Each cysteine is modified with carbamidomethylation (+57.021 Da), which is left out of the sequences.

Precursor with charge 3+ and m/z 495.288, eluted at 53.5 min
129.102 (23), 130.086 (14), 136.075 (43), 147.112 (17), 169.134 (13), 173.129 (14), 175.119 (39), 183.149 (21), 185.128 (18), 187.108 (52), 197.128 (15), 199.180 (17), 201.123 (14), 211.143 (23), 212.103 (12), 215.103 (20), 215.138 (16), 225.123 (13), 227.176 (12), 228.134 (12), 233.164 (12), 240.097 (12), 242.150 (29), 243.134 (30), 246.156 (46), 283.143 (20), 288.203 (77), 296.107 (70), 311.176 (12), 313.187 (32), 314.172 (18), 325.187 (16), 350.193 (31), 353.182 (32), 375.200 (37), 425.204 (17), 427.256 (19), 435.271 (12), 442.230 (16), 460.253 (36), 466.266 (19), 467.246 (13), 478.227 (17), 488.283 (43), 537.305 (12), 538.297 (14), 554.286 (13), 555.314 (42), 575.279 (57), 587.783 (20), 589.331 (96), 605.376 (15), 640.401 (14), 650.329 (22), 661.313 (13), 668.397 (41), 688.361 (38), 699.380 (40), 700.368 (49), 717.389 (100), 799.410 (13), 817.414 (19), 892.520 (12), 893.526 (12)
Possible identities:
* IQALELVQTLEAR (0.99)
PTMs: none
Bonds covered: 10 of 12
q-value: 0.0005
Source protein: Puratrophin-1 (PLEKHG4, Q58EX7)
Measured neutral mass: 1482.842 Da
Peak annotations:
129.102 23 unassigned
130.086 14 unassigned
136.075 43 unassigned
147.112 17 unassigned
169.134 13 unassigned
173.129 14 unassigned
175.119 39 y(1)
183.149 21 unassigned
185.128 18 unassigned
187.108 52 unassigned
197.128 15 unassigned
199.180 17 unassigned
201.123 14 unassigned
211.143 23 unassigned
212.103 12 unassigned
215.103 20 unassigned
215.138 16 unassigned
225.123 13 b(2)-NH3
227.176 12 unassigned
228.134 12 unassigned
233.164 12 unassigned
240.097 12 unassigned
242.150 29 b(2)
243.134 30 unassigned
246.156 46 y(2)
283.143 20 unassigned
288.203 77 unassigned
296.107 70 unassigned
311.176 12 unassigned
313.187 32 b(3)
314.172 18 internal-ALE
325.187 16 unassigned
350.193 31 y(6)-H2O²⁺
353.182 32 unassigned
375.200 37 y(3)
425.204 17 unassigned
427.256 19 internal-ALEL
435.271 12 unassigned
442.230 16 internal-QALE
460.253 36 unassigned
466.266 19 unassigned
467.246 13 unassigned
478.227 17 unassigned
488.283 43 y(4)
537.305 12 b(5)-H2O
538.297 14 unassigned
554.286 13 unassigned
555.314 42 b(5)
575.279 57 unassigned
587.783 20 unassigned
589.331 96 y(5)
605.376 15 unassigned
640.401 14 a(6)
650.329 22 unassigned
661.313 13 unassigned
668.397 41 b(6)
688.361 38 unassigned
699.380 40 y(6)-H2O
700.368 49 y(6)-NH3
717.389 100 y(6)
799.410 13 unassigned
817.414 19 unassigned
892.520 12 unassigned
893.526 12 unassigned

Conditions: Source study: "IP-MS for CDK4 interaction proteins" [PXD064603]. Derived from Homo sapiens. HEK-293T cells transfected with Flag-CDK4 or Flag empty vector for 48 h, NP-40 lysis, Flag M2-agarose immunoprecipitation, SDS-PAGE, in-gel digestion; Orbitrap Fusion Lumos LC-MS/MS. Recorded for this sample: strain: HEK-293T; material: cells; genotype: Flag-CDK4 overexpression; treatment: anti-Flag immunoprecipitation; time: 48 h after transfection; extract: Flag M2-agarose pull-down, SDS-PAGE. The protease used was trypsin. The fragmentation method was HCD, and the measurements were made on Orbitrap Fusion Lumos.